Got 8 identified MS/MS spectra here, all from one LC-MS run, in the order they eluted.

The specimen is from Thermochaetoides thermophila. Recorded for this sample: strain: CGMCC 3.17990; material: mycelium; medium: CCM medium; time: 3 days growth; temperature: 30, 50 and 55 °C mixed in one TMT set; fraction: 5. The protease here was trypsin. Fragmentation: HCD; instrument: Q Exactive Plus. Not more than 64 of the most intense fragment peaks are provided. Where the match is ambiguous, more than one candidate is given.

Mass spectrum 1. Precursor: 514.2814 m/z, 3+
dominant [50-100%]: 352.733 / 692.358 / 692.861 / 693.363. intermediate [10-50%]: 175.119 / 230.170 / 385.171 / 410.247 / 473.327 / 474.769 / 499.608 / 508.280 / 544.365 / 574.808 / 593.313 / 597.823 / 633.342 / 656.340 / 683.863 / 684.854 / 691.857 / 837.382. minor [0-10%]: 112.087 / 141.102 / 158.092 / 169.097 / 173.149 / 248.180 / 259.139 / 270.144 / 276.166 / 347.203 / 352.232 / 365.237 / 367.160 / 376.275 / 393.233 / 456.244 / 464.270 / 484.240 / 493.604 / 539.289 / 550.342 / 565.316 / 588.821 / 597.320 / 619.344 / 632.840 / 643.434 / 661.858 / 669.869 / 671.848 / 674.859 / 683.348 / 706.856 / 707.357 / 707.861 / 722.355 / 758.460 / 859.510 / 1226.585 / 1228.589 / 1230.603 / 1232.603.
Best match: (tmt)-YAEEDK(tmt)ATR - 99%
Elemental formula: C61[13C]8H111N15[15N]2O22
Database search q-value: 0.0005
Peak identities:
ion	m/z
y(1)	175.119
y(2)	276.166
y(3)	347.203
y(4)++	352.733
y(5)++	410.247
y(6)++	474.769
y(7)++	539.289
y(8)++	574.808
b(1)	393.233
b(2)	464.270
b(3)	593.313
b(4)	722.355
b(5)	837.382
b(6)++	597.823
b(7)++	633.342
b(8)++	683.863
y(1)-NH3	158.092
y(2)-NH3	259.139
b(6)-H2O++	588.821
b(8)-H2O++	674.859
a(1)	365.237
a(3)	565.316
prec-H2O+++	508.280
imm R-NH3	112.087
intact tag	230.170

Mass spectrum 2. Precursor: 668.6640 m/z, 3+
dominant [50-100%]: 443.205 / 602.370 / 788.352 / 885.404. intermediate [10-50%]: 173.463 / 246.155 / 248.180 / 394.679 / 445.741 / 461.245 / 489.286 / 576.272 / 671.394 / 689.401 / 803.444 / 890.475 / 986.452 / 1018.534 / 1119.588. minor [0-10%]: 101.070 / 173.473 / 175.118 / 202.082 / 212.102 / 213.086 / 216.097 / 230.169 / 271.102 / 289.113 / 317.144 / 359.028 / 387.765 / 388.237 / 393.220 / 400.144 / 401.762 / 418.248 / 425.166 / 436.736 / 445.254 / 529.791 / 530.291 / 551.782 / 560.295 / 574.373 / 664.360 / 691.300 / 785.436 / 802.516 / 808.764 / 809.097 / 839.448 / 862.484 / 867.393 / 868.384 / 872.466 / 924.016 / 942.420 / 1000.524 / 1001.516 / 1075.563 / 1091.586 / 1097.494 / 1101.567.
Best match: (tmt)-STAISNSQTPPDDASQR - 99%
Elemental formula: C78[13C]4H135N24[15N]O33
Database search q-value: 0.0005
Peak identities:
ion	m/z
y(1)	175.118
y(4)	461.245
y(5)	576.272
y(6)	691.300
y(7)	788.352
y(7)++	394.679
y(8)	885.404
y(8)++	443.205
y(9)	986.452
b(2)	418.248
b(3)	489.286
b(4)	602.370
b(5)	689.401
b(6)	803.444
b(7)	890.475
b(8)	1018.534
b(9)	1119.588
y(8)-H2O	867.393
y(8)-NH3	868.384
b(5)-H2O	671.394
b(6)-H2O	785.436
b(7)-H2O	872.466
b(8)-H2O	1000.524
b(8)-NH3	1001.516
b(9)-H2O	1101.567
a(4)	574.373
a(7)	862.484
a(9)	1091.586
int(SN)	202.082
int(PD)	213.086
int(SQ)	216.097
int(SNS-H2O)	271.102
int(SNS)	289.113
int(SQT)	317.144
int(PPDD)	425.166
imm Q	101.070
intact tag	230.169

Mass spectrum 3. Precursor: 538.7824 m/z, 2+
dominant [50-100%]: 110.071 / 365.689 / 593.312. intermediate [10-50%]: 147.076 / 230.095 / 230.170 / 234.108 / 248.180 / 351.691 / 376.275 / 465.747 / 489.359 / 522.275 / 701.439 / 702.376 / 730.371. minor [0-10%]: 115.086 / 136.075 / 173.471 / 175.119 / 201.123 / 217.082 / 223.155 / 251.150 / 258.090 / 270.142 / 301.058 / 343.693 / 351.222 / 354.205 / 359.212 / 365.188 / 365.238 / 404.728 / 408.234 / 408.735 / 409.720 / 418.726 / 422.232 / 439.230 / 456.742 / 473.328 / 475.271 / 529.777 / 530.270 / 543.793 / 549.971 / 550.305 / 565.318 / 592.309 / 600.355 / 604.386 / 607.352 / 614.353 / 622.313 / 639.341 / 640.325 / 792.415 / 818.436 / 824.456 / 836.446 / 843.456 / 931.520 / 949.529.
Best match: (tmt)-EYAHLSQ - 98%
Elemental formula: C45[13C]4H74N11[15N]O15
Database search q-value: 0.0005
Peak identities:
ion	m/z
y(1)	147.076
y(2)	234.108
b(1)	359.212
b(2)	522.275
b(3)	593.312
b(4)	730.371
b(4)++	365.689
b(5)	843.456
b(5)++	422.232
b(6)++	465.747
y(2)-NH3	217.082
b(6)-H2O++	456.742
a(3)	565.318
a(4)	702.376
prec-H2O++	529.777
prec-NH3++	530.270
int(LS)	201.123
int(HL-CO)	223.155
int(HL)	251.150
imm H	110.071
imm Y	136.075
intact tag	230.170

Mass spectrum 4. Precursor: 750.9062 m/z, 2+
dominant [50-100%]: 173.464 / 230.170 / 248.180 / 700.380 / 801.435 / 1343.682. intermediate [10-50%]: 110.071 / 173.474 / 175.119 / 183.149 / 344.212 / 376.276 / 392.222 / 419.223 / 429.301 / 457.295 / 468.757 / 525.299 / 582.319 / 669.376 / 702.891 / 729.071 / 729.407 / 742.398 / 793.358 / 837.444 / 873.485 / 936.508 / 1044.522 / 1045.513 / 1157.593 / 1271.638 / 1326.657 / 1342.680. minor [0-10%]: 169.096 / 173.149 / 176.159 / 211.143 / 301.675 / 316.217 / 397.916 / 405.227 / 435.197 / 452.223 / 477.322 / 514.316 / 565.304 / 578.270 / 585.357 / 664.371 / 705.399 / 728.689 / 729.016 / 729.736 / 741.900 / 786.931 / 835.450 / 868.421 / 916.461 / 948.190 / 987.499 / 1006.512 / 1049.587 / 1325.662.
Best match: (tmt)-NLGADHVINYR - 99%
Elemental formula: C63[13C]4H106N19[15N]O19
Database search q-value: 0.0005
Peak identities:
ion	m/z
y(1)	175.119
y(3)	452.223
y(4)	565.304
y(5)	664.371
y(6)	801.435
y(7)	916.461
y(8)	987.499
y(9)	1044.522
y(10)	1157.593
b(1)	344.212
b(2)	457.295
b(3)	514.316
b(4)	585.357
b(5)	700.380
b(6)	837.444
b(6)++	419.223
b(7)	936.508
b(7)++	468.757
b(8)	1049.587
b(8)++	525.299
b(9)++	582.319
y(3)-NH3	435.197
a(1)	316.217
a(2)	429.301
prec-H2O++	741.900
prec-NH3++	742.398
imm H	110.071
intact tag	230.170

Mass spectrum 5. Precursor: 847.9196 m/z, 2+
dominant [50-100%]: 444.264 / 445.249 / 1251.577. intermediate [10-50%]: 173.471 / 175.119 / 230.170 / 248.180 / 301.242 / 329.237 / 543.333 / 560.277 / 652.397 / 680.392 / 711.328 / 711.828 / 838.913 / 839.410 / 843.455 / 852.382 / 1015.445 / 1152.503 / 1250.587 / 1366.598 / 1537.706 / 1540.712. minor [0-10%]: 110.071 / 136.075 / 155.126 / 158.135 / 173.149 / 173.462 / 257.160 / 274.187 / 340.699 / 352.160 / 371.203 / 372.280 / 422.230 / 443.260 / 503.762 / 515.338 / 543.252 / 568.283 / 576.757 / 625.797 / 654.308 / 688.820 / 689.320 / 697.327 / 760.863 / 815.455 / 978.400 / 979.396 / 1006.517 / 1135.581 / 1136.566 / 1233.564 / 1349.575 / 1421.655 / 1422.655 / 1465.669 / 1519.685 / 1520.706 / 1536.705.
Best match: (tmt)-VDVHYYEDGNVR - 99%
Elemental formula: C72[13C]4H112N19[15N]O24
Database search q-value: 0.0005
Peak identities:
ion	m/z
y(1)	175.119
y(2)	274.187
y(4)	445.249
y(5)	560.277
y(6)	689.320
y(7)	852.382
y(8)	1015.445
y(9)	1152.503
y(9)++	576.757
y(10)	1251.577
y(11)	1366.598
b(1)	329.237
b(2)	444.264
b(3)	543.333
b(4)	680.392
b(5)	843.455
b(6)	1006.517
b(6)++	503.762
b(7)++	568.283
b(8)	1250.587
b(8)++	625.797
b(9)++	654.308
b(10)	1421.655
b(10)++	711.328
b(11)	1520.706
b(11)++	760.863
y(2)-NH3	257.160
y(3)-NH3	371.203
y(5)-NH3	543.252
y(10)-H2O	1233.564
y(11)-NH3	1349.575
a(1)	301.242
a(3)	515.338
a(4)	652.397
a(5)	815.455
prec-H2O++	838.913
prec-NH3++	839.410
int(DVH)	352.160
imm H	110.071
imm Y	136.075
intact tag	230.170
b(10)++ 13C	711.828
b(10) 13C	1422.655

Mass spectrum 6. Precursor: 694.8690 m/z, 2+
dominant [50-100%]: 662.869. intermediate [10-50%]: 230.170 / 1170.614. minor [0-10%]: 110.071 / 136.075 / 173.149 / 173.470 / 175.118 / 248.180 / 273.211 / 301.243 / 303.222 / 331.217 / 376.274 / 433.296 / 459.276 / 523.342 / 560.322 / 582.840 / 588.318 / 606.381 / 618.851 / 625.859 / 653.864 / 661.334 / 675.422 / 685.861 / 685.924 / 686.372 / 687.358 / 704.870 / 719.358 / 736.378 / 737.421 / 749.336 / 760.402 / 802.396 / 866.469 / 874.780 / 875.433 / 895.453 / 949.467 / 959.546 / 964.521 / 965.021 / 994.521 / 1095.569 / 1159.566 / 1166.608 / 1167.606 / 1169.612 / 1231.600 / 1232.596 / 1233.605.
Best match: (tmt)-TQEMM(ox)FK(tmt) - 85%
Elemental formula: C55[13C]8H103N11[15N]2O17S2
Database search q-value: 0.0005
Peak identities:
ion	m/z
y(1)	376.274
y(2)	523.342
b(1)	331.217
b(2)	459.276
b(3)	588.318
b(4)	719.358
y(3)-CH4SO	606.381
y(4)-CH4SO	737.421
y(6)-CH4SO	994.521
b(5)-CH4SO	802.396
b(6)-CH4SO	949.467
a(1)	303.222
a(3)	560.322
prec-CH4SO++	662.869
prec-H2O++	685.861
intact tag	230.170

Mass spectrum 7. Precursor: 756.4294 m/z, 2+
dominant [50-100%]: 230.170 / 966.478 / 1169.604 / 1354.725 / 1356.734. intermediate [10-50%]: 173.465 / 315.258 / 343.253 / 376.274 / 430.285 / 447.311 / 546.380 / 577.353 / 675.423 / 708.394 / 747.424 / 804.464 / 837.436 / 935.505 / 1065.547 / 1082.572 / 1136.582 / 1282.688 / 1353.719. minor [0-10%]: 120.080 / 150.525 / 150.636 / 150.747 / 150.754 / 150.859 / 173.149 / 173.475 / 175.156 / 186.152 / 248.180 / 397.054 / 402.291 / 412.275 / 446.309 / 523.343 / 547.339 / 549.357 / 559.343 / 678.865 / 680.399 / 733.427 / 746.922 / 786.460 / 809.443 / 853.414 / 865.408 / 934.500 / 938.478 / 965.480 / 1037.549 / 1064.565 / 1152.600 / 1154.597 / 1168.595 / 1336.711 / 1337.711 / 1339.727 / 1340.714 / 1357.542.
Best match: (tmt)-LSFMEEVAK(tmt) - 99%
Elemental formula: C63[13C]8H116N12[15N]2O19S
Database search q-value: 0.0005
Peak identities:
ion	m/z
y(1)	376.274
y(2)	447.311
y(3)	546.380
y(4)	675.423
y(5)	804.464
y(6)	935.505
y(7)	1082.572
y(8)	1169.604
b(1)	343.253
b(2)	430.285
b(3)	577.353
b(4)	708.394
b(5)	837.436
b(6)	966.478
b(7)	1065.547
b(8)	1136.582
y(5)-H2O	786.460
y(7)-H2O	1064.565
b(2)-H2O	412.275
b(3)-H2O	559.343
a(1)	315.258
a(2)	402.291
a(3)	549.357
a(4)	680.399
a(5)	809.443
a(6)	938.478
a(7)	1037.549
prec-H2O++	747.424
imm F	120.080
intact tag	230.170

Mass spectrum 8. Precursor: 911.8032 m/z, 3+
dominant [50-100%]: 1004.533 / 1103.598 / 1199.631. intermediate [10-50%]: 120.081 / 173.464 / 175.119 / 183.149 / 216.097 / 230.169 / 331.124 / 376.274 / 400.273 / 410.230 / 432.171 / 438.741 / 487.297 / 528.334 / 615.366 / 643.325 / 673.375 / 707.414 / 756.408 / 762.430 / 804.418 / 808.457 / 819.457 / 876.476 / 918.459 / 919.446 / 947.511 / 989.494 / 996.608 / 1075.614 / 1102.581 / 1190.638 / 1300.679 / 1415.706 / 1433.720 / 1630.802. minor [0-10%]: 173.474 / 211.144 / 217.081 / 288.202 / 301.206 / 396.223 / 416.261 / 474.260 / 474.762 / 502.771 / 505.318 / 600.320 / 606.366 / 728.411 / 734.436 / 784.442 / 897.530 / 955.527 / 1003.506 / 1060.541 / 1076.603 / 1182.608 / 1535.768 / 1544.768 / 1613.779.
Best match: (tmt)-AVQSFGGAGVSQDTPLANMWAQIR - 99%
Elemental formula: C117[13C]4H190N33[15N]O36S
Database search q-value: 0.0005
Peak identities:
ion	m/z
y(1)	175.119
y(2)	288.202
y(3)	416.261
y(4)	487.297
y(5)	673.375
y(6)	804.418
y(7)	918.459
y(8)	989.494
y(9)	1102.581
y(10)	1199.631
y(10)++	600.320
y(11)	1300.679
y(12)	1415.706
y(14)	1630.802
b(1)	301.206
b(2)	400.273
b(3)	528.334
b(4)	615.366
b(5)	762.430
b(6)	819.457
b(7)	876.476
b(8)	947.511
b(9)	1004.533
b(10)	1103.598
b(11)	1190.638
b(13)	1433.720
y(10)-NH3	1182.608
y(14)-NH3	1613.779
a(5)	734.436
a(10)	1075.614
int(PL-CO)	183.149
int(PL)	211.144
int(QS)	216.097
int(DT)	217.081
int(SQD)	331.124
int(PLAN)	396.223
int(NMW)	432.171
imm F	120.081
intact tag	230.169